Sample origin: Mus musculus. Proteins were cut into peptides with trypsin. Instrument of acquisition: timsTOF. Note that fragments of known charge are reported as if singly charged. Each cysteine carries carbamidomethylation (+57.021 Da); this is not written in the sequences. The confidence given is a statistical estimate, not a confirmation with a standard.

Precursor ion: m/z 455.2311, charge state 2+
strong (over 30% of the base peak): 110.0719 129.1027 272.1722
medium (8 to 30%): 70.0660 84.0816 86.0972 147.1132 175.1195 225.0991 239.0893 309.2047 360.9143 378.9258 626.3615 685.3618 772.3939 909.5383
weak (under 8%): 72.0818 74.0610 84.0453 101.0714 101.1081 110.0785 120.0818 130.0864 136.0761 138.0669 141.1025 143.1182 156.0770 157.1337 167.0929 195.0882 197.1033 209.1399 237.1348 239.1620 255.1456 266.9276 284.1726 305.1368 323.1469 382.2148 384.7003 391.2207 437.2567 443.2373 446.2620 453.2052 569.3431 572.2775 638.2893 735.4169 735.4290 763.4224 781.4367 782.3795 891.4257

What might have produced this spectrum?
HSLEGNPR (confidence 0.99)

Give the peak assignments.
y1 = 175.12; y2 = 272.17; y4 = 443.24; y5 = 572.28; y6 = 685.36; y7 = 772.39; b2 = 225.10; b6 = 638.29; y2-NH3 = 255.15; a2 = 197.10; immonium P = 70.07; immonium E-H2O = 84.05; immonium L/I = 86.10; immonium H = 110.07

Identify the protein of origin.
Cationic amino acid transporter 2 (Slc7a2, P18581), residues 604 to 611.